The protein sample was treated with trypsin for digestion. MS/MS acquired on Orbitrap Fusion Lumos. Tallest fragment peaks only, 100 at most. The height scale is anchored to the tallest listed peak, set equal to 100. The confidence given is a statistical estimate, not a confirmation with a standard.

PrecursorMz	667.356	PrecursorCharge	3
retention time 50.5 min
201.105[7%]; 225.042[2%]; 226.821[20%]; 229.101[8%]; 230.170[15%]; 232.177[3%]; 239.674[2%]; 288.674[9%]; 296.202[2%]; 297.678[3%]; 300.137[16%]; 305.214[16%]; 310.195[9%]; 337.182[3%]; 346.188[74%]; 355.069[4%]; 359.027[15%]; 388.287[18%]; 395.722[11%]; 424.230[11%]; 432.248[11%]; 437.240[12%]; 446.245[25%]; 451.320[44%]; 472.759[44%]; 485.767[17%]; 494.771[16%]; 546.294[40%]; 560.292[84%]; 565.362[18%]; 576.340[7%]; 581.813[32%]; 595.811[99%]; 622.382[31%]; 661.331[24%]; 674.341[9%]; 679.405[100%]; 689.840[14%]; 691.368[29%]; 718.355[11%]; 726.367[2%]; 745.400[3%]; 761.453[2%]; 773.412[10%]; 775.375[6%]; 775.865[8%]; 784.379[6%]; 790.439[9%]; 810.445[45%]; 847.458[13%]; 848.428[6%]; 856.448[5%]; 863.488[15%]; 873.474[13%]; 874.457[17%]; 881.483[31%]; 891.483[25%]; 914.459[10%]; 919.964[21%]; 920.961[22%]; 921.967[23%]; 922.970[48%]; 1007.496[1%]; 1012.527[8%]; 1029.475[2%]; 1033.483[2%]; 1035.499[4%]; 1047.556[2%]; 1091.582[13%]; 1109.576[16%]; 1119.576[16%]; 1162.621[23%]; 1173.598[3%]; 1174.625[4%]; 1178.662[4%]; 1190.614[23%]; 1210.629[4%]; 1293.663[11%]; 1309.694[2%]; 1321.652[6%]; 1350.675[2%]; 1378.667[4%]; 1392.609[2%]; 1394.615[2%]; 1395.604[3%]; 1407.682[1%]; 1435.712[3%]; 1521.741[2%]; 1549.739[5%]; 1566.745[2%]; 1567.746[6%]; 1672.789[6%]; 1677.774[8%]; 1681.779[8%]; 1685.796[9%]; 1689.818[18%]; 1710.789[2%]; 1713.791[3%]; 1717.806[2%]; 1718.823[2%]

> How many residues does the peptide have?
Residue count: 13.

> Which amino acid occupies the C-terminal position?
Lysine, K.

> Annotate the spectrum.
  451.320 y(1)+
  565.362 y(2)+
  622.382 y(3)+
  679.405 y(4)+
  810.445 y(5)+
  881.483 y(6)+
  1012.527 y(7)+
  1109.576 y(8)+
  1210.629 y(9)+
  1309.694 y(10)+
  576.340 b(2)+
  288.674 b(2)++
  691.368 b(3)+
  346.188 b(3)++
  790.439 b(4)+
  395.722 b(4)++
  891.483 b(5)+
  446.245 b(5)++
  494.771 b(6)++
  1119.576 b(7)+
  560.292 b(7)++
  1190.614 b(8)+
  595.811 b(8)++
  1321.652 b(9)+
  661.331 b(9)++
  1378.667 b(10)+
  689.840 b(10)++
  718.355 b(11)++
  1549.739 b(12)+
  775.375 b(12)++
  1407.682 y(11)-NH3+
  1521.741 y(12)-H2O+
  674.341 b(3)-NH3+
  337.182 b(3)-H2O++
  773.412 b(4)-NH3+
  873.474 b(5)-H2O+
  874.457 b(5)-NH3+
  437.240 b(5)-H2O++
  485.767 b(6)-H2O++
  1173.598 b(8)-NH3+
  863.488 a(5)+
  1091.582 a(7)+
  1162.621 a(8)+
  1293.663 a(9)+
  1350.675 a(10)+
  201.105 PM-CO internal
  229.101 PM internal
  300.137 PMA internal
  305.214 tag ion

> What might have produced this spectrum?
(tmtpro)-RDDVTPMAMGGNK(tmtpro)
Reliability: firm

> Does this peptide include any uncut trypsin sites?
1 altogether: after R1.

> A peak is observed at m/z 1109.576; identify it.
The ion observed at m/z 1109.576 is y(8)+. It represents the last 8 residues (PMAMGGNK), charge 1+.

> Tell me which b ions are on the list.
b2, b3, b4, b5, b6, b7, b8, b9, b10, b11 and b12.

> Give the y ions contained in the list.
y1, y2, y3, y4, y5, y6, y7, y8, y9 and y10.